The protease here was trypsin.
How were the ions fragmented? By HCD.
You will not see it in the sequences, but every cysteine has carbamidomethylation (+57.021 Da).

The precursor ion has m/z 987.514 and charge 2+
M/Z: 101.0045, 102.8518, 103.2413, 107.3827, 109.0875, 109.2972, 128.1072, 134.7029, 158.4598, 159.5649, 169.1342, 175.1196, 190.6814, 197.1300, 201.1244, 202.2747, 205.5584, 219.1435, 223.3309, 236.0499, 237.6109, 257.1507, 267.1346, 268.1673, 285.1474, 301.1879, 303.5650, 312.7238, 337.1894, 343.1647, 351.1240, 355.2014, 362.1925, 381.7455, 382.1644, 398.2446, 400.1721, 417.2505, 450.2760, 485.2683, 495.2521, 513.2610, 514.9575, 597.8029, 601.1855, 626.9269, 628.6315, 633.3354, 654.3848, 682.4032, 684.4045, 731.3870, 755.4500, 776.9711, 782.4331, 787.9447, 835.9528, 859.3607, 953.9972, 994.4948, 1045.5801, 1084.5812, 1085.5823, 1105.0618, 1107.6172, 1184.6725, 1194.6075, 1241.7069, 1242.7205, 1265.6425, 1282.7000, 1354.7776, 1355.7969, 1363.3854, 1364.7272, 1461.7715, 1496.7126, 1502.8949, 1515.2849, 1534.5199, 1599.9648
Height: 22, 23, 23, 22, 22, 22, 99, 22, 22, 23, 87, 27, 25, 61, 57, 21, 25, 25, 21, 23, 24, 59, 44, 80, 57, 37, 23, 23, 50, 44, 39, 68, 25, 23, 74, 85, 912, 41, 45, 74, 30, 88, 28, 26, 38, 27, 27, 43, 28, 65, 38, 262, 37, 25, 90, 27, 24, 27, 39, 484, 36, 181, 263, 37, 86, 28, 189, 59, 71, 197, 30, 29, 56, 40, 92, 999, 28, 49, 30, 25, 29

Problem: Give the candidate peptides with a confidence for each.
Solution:
1. [Acetyl]-LEDIPVASLPDLHDIER, secure, 99%

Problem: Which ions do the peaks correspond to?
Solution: {"1461.7715": "y13", "400.1721": "b3", "994.4948": "y8", "731.3870": "y13^2", "1265.6425": "y11", "1194.6075": "y10", "128.1072": "a1", "1364.7272": "y12", "513.2610": "b4", "169.1342": "int PV-CO", "268.1673": "int PVA", "382.1644": "b3-H2O", "355.2014": "int PVAS", "197.1300": "int PV", "257.1507": "a2", "285.1474": "b2", "201.1244": "int SL", "267.1346": "b2-H2O", "633.3354": "y11^2", "417.2505": "y3", "495.2521": "b4-H2O", "175.1196": "y1", "787.9447": "y14^2", "597.8029": "y10^2"}

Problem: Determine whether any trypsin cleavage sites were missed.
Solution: Count: 0.

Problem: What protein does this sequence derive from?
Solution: Thyroglobulin (TG, P01266), residues 1372 to 1388.

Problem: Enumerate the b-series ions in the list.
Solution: b2, b3 and b4.

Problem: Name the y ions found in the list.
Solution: y1, y3, y8, y10, y11, y12, y13 and y14.